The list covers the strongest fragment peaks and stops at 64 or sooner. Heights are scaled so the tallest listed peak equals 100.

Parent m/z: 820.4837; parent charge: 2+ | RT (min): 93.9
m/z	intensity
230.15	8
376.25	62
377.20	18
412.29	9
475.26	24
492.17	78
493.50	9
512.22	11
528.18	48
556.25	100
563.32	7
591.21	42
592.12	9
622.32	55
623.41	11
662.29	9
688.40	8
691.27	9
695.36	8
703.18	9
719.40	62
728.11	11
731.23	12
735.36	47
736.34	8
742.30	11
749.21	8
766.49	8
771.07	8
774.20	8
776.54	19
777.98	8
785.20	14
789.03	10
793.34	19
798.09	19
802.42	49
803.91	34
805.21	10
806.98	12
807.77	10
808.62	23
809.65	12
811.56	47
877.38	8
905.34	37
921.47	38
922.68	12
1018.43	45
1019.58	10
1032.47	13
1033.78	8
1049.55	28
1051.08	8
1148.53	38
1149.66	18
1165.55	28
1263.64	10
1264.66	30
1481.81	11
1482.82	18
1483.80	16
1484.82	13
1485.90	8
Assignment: (+229.16)-FDVQWIFVK(+229.16)
Match confidence: 0.99
PTMs: a TMT 6/10/11-plex tag on the N-terminus and a TMT 6/10/11-plex tag on K9 | Formula: C76[13C]8H124N14[15N]2O17 | Precursor mass error: -0.7 ppm | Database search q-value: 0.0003 | Source protein: YTH domain-containing family protein 1 (YTHDF1, Q9BYJ9) | Location: 474-482 | Protein's organism: Homo sapiens
Annotated peaks: y1+ = 376.25 | y2+ = 475.26 | b2+ = 492.17 | a3+ = 563.32 | b3+ = 591.21 | b3+ M+1 = 592.12 | y3+ = 622.32 | y3+ M+1 = 623.41 | a4+ = 691.27 | b4+ = 719.40 | y4+ = 735.36 | y4+ M+1 = 736.34 | precursor-H2O++ = 811.56 | a5+ = 877.38 | b5+ = 905.34 | y5+ = 921.47 | b6+ = 1018.43 | b6+ M+1 = 1019.58 | y6+ = 1049.55 | y7+ = 1148.53 | y7+ M+1 = 1149.66 | b7+ = 1165.55 | y8+ = 1263.64 | b8+ = 1264.66

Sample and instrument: The sample material stems from Homo sapiens. Recorded for this sample: material: cells (streptavidin-enriched proximity-labeled proteins); genotype: doxycycline-inducible AT1R-APEX overexpression; extract: biotin-streptavidin enrichment; method: TMT multiplexed labeling, Orbitrap. Digestion: trypsin. Fragmentation = CID. Fragment tolerance: 0.5 m/z.